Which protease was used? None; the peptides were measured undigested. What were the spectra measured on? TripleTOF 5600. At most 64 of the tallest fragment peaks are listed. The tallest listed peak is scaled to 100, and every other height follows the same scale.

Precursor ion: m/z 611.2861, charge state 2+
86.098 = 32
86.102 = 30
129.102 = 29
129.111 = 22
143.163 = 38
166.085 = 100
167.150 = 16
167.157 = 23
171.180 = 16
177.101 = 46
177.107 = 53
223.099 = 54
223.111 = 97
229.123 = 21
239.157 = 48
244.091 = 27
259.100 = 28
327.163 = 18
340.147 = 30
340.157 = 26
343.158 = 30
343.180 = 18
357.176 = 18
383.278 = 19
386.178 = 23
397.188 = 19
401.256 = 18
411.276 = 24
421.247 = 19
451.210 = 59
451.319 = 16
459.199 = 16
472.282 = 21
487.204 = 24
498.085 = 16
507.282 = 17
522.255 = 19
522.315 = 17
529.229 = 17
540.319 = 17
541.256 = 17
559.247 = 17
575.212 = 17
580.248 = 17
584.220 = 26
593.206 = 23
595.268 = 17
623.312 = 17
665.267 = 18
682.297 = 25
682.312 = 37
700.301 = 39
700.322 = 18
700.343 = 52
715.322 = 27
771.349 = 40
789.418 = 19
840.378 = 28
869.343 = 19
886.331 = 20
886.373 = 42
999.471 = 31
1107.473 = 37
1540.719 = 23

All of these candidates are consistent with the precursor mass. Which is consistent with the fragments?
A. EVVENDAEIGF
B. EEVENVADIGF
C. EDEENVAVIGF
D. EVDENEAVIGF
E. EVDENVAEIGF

Option B: EEVENVADIGF. Matched ions (b and y): 4 for A, 9 for B, 4 for C, 4 for D and 4 for E.

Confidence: very strong, 99%
Labelled peaks: y1 166.085 | y2 223.111 | y4 451.210 | y5 522.255 | b4 487.204 | b6 700.322 | b7 771.349 | b8 886.373 | b9 999.471 | b3-H2O 340.147 | b5-NH3 584.220 | b6-H2O 682.297 | b8-NH3 869.343 | int(VEN) 343.158 | int(ADIG) 357.176 | immonium L/I 86.098